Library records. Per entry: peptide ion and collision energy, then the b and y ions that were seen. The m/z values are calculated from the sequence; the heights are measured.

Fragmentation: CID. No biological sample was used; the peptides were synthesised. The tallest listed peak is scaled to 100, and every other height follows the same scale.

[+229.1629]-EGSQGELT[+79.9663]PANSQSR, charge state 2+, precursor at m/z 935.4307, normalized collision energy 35
359.213[3] "b1"
390.210[1] "y3"
416.234[2] "b2"
477.242[4] "y4"
503.266[2] "b3"
591.284[4] "y5"
591.761[1] "y10++"
631.325[4] "b4"
688.346[3] "b5"
756.328[1] "y14++"
759.374[100] "y7"
817.389[18] "b6"
1053.472[3] "y9"
1111.487[1] "b8"
1182.515[1] "y10"
1239.536[1] "y11"
1279.577[3] "b10"
1393.620[2] "b11"
1511.649[2] "y14"

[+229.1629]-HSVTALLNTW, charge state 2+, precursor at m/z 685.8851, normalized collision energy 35
205.097[1] "y1"
306.145[9] "y2"
363.211[4] "b5++"
367.229[2] "b1"
420.188[24] "y3"
454.261[2] "b2"
476.295[14] "b7++"
533.272[36] "y4"
553.330[10] "b3"
583.840[100] "b9++"
646.356[5] "y5"
654.377[13] "b4"
717.393[1] "y6"
725.414[11] "b5"
818.441[4] "y7"
838.498[28] "b6"
951.582[42] "b7"
1065.625[19] "b8"
1166.673[2] "b9"

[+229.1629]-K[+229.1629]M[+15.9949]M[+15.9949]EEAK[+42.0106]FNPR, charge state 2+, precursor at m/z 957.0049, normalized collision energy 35
272.172[6] "y2"
386.215[12] "y3"
516.759[3] "y8++"
533.283[13] "y4"
587.428[35] "b1"
663.794[2] "y10++"
690.867[7] "b7++"
703.389[9] "y5"
734.464[14] "b2"
764.401[6] "b8++"
774.426[100] "y6"
821.423[24] "b9++"
869.949[4] "b10++"
881.499[18] "b3"
903.468[60] "y7"
1010.542[23] "b4"
1032.511[10] "y8"
1139.584[32] "b5"
1179.546[7] "y9"
1210.621[5] "b6"
1326.582[14] "y10"
1380.727[6] "b7"
1527.795[8] "b8"
1641.838[15] "b9"
1738.891[4] "b10"

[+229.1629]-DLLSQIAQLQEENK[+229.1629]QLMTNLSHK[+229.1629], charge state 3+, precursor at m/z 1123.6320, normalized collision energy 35
345.197[31] "b1"
376.276[53] "y1"
458.281[31] "b2"
513.335[29] "y2"
571.365[51] "b3"
586.837[5] "y8++"
600.367[31] "y3"
658.397[25] "b4"
713.451[22] "y4"
786.456[71] "b5"
827.494[33] "y5"
829.495[24] "y10++"
886.516[47] "y11++"
899.540[67] "b6"
928.541[47] "y6"
951.038[38] "y12++"
970.577[49] "b7"
1015.559[42] "y13++"
1035.086[49] "b14++"
1059.582[75] "y7"
1079.588[69] "y14++"
1098.636[67] "b8"
1136.130[13] "y15++"
1155.657[53] "b16++"
1172.666[38] "y8"
1200.160[20] "y16++"
1211.720[35] "b9"
1221.177[27] "b17++"
1235.678[100] "y17++"
1271.701[15] "b18++"
1292.220[31] "y18++"
1300.724[24] "y9"
1328.723[35] "b19++"
1339.778[27] "b10"
1356.249[25] "y19++"
1385.265[15] "b20++"
1399.765[36] "y20++"
1428.781[25] "b21++"
1456.307[45] "y21++"
1468.821[18] "b11"
1497.310[15] "b22++"
1512.849[47] "y22++"
1597.864[55] "b12"
1657.982[7] "y10"
1711.906[5] "b13"
1772.025[5] "y11"
1901.068[4] "y12"

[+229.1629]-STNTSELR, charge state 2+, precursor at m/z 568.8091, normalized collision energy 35
175.119[9] "y1"
288.203[68] "y2"
317.202[5] "b1"
360.188[2] "y6++"
410.712[2] "y7++"
417.246[1] "y3"
418.250[2] "b2"
504.278[8] "y4"
532.293[10] "b3"
605.325[4] "y5"
633.341[10] "b4"
719.368[4] "y6"
720.373[10] "b5"
820.416[10] "y7"
849.415[100] "b6"
962.499[19] "b7"

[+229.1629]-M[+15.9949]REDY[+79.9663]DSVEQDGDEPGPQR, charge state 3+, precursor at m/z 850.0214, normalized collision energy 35
331.678[3] "b3++"
389.192[11] "b4++"
400.230[5] "y3"
457.252[5] "y4"
510.707[5] "b5++"
533.307[1] "b2"
554.305[100] "y5"
568.220[29] "b6++"
611.736[10] "b7++"
614.265[4] "y11++"
661.270[12] "b8++"
662.349[3] "b3"
663.800[3] "y12++"
683.347[70] "y6"
707.316[2] "y13++"
725.792[45] "b9++"
764.829[3] "y14++"
777.376[13] "b4"
789.821[37] "b10++"
798.374[14] "y7"
855.396[19] "y8"
875.845[5] "b12++"
886.344[1] "y15++"
933.359[92] "b13++"
970.422[28] "y9"
997.880[90] "b14++"
1020.406[3] "b5"
1046.406[3] "b15++"
1074.917[6] "b16++"
1086.429[2] "y18++"
1098.481[17] "y10"
1135.433[8] "b6"
1187.473[5] "b18++"
1222.465[2] "b7"
1227.524[21] "y11"
1321.533[5] "b8"
1326.592[3] "y12"
1413.624[16] "y13"
1450.576[4] "b9"
1771.681[3] "y15"

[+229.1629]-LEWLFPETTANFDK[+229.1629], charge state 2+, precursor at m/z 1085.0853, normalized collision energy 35
343.254[7] "b1"
376.276[20] "y1"
472.297[20] "b2"
491.303[4] "y2"
638.371[5] "y3"
658.376[40] "b3"
752.414[5] "y4"
771.460[65] "b4"
823.451[7] "y5"
849.440[1] "y12++"
918.529[77] "b5"
924.499[6] "y6"
1015.581[2] "b6"
1025.547[10] "y7"
1144.624[6] "b7"
1154.589[4] "y8"
1245.672[5] "b8"
1251.642[100] "y9"
1398.710[40] "y10"
1417.756[2] "b10"
1511.794[8] "y11"
1531.799[1] "b11"
1678.868[2] "b12"
1697.874[7] "y12"
1793.895[10] "b13"
1826.916[5] "y13"

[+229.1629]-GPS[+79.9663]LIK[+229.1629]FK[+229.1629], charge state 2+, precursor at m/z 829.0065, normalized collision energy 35
287.192[10] "b1"
376.276[87] "y1"
384.244[5] "b2"
497.347[5] "y4++"
523.344[46] "y2"
551.243[7] "b3"
553.889[11] "y5++"
567.838[11] "b6++"
637.388[100] "y6++"
641.372[67] "b7++"
664.327[7] "b4"
685.914[17] "y7++"
777.411[43] "b5"
880.602[96] "y3"
993.686[45] "y4"
1106.770[95] "y5"
1134.669[19] "b6"
1273.769[8] "y6"
1281.737[22] "b7"
1370.821[2] "y7"

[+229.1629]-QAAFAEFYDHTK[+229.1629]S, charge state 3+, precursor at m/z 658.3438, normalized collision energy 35
282.681[3] "y3++"
351.211[28] "y4++"
358.229[8] "b1"
408.724[11] "y5++"
429.266[8] "b2"
463.308[47] "y2"
490.256[8] "y6++"
500.303[19] "b3"
563.790[28] "y7++"
564.355[97] "y3"
628.311[4] "y8++"
647.371[28] "b4"
663.830[4] "y9++"
701.414[37] "y4"
705.338[42] "b10++"
718.409[27] "b5"
737.364[4] "y10++"
755.862[42] "b11++"
772.883[3] "y11++"
808.401[13] "y12++"
816.441[37] "y5"
847.451[100] "b6"
979.505[15] "y6"
994.520[34] "b7"
1126.573[4] "y7"
1157.583[13] "b8"
1255.616[3] "y8"
1272.610[42] "b9"

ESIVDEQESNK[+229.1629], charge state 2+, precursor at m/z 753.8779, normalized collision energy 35
330.166[13] "b3"
376.276[36] "y1"
417.730[2] "y5++"
429.234[10] "b4"
482.251[1] "y6++"
490.319[49] "y2"
539.764[10] "y7++"
544.261[8] "b5"
577.351[100] "y3"
589.299[35] "y8++"
645.841[9] "y9++"
673.304[10] "b6"
689.357[15] "y10++"
706.393[79] "y4"
801.362[14] "b7"
834.452[53] "y5"
930.405[24] "b8"
963.494[30] "y6"
1017.437[4] "b9"
1078.521[73] "y7"
1131.480[9] "b10"
1177.590[11] "y8"

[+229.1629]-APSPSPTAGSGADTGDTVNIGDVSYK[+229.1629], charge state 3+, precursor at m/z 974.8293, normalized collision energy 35
301.207[5] "b1"
376.276[16] "y1"
485.292[14] "b3"
539.339[29] "y2"
562.811[5] "y8++"
626.371[64] "y3"
669.377[20] "b5"
725.440[14] "y4"
748.893[4] "y12++"
840.466[16] "y5"
867.477[11] "b7"
892.449[16] "y15++"
897.488[100] "y6"
920.960[2] "y16++"
938.514[21] "b8"
992.987[2] "y18++"
995.536[9] "b9"
1010.572[12] "y7"
1028.505[4] "y19++"
1082.568[12] "b10"
1124.615[52] "y8"
1127.555[5] "y21++"
1139.589[9] "b11"
1210.627[11] "b12"
1219.598[4] "y23++"
1223.683[5] "y9"
1324.731[4] "y10"
1325.653[9] "b13"
1426.701[5] "b14"
1496.779[2] "y12"
1598.750[4] "b16"
1798.866[7] "b18"